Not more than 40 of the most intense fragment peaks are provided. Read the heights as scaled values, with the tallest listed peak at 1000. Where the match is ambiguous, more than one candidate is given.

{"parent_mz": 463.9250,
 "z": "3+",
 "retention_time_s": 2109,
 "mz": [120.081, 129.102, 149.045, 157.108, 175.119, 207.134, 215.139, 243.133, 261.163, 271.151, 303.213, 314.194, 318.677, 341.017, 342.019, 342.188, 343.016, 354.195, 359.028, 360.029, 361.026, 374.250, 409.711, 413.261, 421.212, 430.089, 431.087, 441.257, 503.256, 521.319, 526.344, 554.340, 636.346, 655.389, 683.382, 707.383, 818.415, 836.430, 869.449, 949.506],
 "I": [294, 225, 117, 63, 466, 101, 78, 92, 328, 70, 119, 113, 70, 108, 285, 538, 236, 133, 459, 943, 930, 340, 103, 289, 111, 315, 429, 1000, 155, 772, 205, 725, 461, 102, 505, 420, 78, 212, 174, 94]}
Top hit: RNAVLEADFAKR
Conf.: confident
Other contenders: none
Modifications: none | Calculated monoisotopic mass: 1388.7524 Da | Bonds covered: 10 of 11 | Species: Homo sapiens
Ions assigned: F immonium = 120.081, y1-18 = 157.108, y1 = 175.119, int. LE-28 = 215.139, int. LE = 243.133, y4^2 = 261.163, b2 = 271.151, y2 = 303.213, a3 = 314.194, y5^2 = 318.677, b3 = 342.188, y6^2 = 354.195, y3 = 374.250, y7-18^2 = 409.711, a4 = 413.261, b4 = 441.257, y4 = 521.319, a5 = 526.344, b5 = 554.340, y5 = 636.346, a6 = 655.389, b6 = 683.382, y6 = 707.383, y7-18 = 818.415, y7 = 836.430, b8 = 869.449, y8 = 949.506

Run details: The sample analysed here came from Homo sapiens. The peptides result from digestion with trypsin. Fragmented by HCD.